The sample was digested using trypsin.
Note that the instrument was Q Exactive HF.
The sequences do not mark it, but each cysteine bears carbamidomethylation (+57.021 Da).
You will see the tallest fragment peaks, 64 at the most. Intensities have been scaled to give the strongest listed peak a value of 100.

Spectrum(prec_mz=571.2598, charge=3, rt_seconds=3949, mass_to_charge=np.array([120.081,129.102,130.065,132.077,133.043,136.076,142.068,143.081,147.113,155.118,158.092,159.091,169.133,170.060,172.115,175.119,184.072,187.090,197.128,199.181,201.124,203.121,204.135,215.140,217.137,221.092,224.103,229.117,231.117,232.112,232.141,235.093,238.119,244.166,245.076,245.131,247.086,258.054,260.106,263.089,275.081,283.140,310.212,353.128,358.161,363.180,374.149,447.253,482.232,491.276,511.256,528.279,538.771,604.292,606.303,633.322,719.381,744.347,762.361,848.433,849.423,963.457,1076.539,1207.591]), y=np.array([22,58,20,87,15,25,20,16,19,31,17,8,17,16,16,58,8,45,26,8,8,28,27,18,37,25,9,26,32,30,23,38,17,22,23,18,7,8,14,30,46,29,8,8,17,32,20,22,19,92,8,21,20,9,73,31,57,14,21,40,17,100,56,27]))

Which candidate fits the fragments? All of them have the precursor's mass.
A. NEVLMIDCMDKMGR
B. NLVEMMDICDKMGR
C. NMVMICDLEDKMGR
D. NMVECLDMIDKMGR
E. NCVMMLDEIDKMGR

It's E: NCVMMLDEIDKMGR. Number of matched b and y ions: 5 for A, 5 for B, 8 for C, 6 for D and 15 for E.

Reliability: 99%
Fragment matches:
- 133.043: C(cam) immonium
- 158.092: y1-NH3
- 175.119: y1
- 232.141: y2
- 247.086: a2
- 258.054: b2-NH3
- 275.081: b2
- 358.161: int(LDE)
- 363.180: y3
- 374.149: b3
- 482.232: y8^2+
- 491.276: y4
- 538.771: y9^2+
- 604.292: y10^2+
- 606.303: y5
- 719.381: y6
- 848.433: y7
- 963.457: y8
- 1076.539: y9
- 1207.591: y10